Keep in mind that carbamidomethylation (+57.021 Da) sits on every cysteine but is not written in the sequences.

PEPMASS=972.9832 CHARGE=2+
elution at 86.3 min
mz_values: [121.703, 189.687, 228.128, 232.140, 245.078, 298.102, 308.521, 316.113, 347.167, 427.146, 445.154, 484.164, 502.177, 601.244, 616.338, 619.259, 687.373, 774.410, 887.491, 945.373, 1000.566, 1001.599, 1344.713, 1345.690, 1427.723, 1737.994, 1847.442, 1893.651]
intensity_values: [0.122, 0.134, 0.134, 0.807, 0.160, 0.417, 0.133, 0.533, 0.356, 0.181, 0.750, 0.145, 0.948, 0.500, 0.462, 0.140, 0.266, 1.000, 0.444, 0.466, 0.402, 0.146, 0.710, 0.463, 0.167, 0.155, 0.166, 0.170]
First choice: (+27.99)-DTAEGVSQELISAGLVDGR - 85%
PTMs: formylation on the N-terminus | Chemical formula: C80H133N23O33 | Error: +4.2 ppm | Share of listed intensity explained: 82% | Bond coverage: 12 of 18 | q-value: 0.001 | Protein: Serine/threonine-protein kinase OSR1 (OXSR1, O95747) | Location: 459-477 | Protein's organism: Homo sapiens | Observed mass: 1943.952 Da
Explained peaks: 232.140 = y2; 347.167 = y3; 616.338 = y6; 687.373 = y7; 774.410 = y8; 887.491 = y9; 1000.566 = y10; 1344.713 = y13; 245.078 = b2; 316.113 = b3; 445.154 = b4; 502.177 = b5; 601.244 = b6; 945.373 = b9; 298.102 = b3-H2O; 427.146 = b4-H2O; 484.164 = b5-H2O

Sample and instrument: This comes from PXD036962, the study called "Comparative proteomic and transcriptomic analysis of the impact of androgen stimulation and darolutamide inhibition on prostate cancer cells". Taxonomy: Homo sapiens. enzyme=trypsin. Spectra were recorded on Q Exactive Plus using HCD fragmentation.